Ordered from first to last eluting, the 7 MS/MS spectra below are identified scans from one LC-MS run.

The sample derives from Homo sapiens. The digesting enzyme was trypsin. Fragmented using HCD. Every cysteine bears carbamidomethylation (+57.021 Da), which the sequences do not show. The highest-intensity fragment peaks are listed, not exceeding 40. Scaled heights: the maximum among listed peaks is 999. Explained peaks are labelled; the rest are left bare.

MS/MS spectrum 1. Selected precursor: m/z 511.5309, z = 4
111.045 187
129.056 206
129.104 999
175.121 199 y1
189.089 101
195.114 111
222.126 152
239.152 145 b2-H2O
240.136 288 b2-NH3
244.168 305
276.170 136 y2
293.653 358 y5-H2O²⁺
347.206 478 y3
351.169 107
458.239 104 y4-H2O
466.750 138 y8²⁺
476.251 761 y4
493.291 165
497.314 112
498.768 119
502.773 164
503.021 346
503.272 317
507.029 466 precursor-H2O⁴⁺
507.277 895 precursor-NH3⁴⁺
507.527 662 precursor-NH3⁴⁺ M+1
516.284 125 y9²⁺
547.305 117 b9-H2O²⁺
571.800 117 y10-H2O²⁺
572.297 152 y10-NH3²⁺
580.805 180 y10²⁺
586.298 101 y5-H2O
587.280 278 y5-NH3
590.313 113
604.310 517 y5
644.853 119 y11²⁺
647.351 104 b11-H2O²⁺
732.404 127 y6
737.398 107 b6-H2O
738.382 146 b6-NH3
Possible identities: {"QKEQQLKEVAEKQEATR": 0.99}
Chemical formula: C85H147N27O31
Calculated mass: 2042.0756 Da
Organism: Homo sapiens

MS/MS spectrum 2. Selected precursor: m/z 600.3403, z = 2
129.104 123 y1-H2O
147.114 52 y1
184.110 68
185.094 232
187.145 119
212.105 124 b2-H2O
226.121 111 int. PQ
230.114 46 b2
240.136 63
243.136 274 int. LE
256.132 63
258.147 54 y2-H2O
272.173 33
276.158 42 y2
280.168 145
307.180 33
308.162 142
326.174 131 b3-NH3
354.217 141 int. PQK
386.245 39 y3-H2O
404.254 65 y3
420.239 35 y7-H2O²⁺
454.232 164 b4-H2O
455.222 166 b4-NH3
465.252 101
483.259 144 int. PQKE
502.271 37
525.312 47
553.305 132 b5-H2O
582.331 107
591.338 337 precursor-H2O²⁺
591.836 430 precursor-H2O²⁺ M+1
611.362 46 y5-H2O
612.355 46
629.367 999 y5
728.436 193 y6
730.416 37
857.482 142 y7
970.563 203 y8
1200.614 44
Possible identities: {"QTLEVPQKEK": 0.99}
Chemical formula: C52H90N14O18
Calculated mass: 1198.6558 Da
Organism: Homo sapiens

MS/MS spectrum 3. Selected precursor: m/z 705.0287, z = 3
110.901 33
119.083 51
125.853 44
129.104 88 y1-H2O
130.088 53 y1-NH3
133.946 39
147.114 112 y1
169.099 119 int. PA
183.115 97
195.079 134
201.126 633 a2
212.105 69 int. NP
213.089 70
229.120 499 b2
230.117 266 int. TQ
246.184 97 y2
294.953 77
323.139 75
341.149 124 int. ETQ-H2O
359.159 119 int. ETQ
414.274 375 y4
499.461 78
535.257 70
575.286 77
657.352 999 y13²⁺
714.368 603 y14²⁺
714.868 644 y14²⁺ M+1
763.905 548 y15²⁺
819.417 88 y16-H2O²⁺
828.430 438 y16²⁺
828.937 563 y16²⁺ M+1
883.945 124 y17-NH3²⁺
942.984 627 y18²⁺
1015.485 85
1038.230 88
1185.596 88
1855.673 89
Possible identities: {"VETQEVNPGASRDQTSPAVK": 0.90}
Chemical formula: C87H145N27O34
Calculated mass: 2112.0447 Da
Organism: Homo sapiens

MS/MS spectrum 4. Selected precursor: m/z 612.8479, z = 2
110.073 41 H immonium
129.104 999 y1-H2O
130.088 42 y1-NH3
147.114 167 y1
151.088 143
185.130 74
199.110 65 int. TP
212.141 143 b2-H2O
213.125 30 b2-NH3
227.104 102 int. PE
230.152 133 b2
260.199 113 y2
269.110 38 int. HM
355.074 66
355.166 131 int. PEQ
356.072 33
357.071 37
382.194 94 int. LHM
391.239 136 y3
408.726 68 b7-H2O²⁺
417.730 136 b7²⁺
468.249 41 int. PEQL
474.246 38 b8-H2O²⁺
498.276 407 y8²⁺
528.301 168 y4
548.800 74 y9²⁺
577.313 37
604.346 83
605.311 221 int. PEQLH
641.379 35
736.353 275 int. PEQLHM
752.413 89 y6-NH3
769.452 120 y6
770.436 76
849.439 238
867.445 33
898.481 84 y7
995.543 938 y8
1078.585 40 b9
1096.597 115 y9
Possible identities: {"KTPEQLHMLK": 0.99}
Chemical formula: C54H93N15O15S
Calculated mass: 1223.6696 Da
Organism: Homo sapiens

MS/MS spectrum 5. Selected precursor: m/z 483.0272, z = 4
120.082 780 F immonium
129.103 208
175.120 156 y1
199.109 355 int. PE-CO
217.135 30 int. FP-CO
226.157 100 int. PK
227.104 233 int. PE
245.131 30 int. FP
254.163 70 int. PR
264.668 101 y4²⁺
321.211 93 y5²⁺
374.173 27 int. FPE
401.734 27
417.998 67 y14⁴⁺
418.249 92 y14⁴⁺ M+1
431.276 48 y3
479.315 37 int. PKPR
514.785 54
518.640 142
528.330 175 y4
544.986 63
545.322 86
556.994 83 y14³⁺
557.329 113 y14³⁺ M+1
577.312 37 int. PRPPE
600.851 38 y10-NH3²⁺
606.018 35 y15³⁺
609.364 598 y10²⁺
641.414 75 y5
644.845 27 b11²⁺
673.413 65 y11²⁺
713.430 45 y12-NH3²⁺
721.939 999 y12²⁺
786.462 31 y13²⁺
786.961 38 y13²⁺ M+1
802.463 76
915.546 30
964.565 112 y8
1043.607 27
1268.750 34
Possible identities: {"(+42.01)-AFPEPKPRPPELPQKR": 0.99}
Chemical formula: C89H141N25O23
Calculated mass: 1928.0632 Da
Organism: Homo sapiens

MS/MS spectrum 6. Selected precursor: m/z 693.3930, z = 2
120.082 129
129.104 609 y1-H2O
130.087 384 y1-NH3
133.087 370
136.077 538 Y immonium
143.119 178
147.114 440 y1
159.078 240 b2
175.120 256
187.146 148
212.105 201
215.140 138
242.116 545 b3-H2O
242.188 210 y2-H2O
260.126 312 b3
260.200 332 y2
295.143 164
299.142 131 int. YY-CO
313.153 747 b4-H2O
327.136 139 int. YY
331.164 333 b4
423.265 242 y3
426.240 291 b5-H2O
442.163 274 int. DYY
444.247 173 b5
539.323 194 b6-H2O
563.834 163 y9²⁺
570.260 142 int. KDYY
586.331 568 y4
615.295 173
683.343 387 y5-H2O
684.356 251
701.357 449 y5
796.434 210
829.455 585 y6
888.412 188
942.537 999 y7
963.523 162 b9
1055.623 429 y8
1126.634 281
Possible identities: {"TGTAILKDYYLK": 0.99}
Chemical formula: C65H104N14O19
Calculated mass: 1384.7602 Da
Organism: Homo sapiens

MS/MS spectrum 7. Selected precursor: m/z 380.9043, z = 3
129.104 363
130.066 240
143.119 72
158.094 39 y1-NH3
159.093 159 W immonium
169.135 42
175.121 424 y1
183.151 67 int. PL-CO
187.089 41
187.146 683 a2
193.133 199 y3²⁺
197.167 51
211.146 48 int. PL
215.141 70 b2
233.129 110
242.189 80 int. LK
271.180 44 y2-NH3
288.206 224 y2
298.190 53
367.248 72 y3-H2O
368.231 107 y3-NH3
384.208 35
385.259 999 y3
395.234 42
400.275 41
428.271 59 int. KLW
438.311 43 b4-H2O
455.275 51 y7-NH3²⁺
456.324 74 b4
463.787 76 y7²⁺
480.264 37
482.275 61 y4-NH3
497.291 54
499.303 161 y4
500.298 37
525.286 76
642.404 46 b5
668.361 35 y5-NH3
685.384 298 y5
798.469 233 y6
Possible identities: {"TLKLWNPLR": 0.99}
Chemical formula: C54H89N15O12
Calculated mass: 1139.6815 Da
Organism: Homo sapiens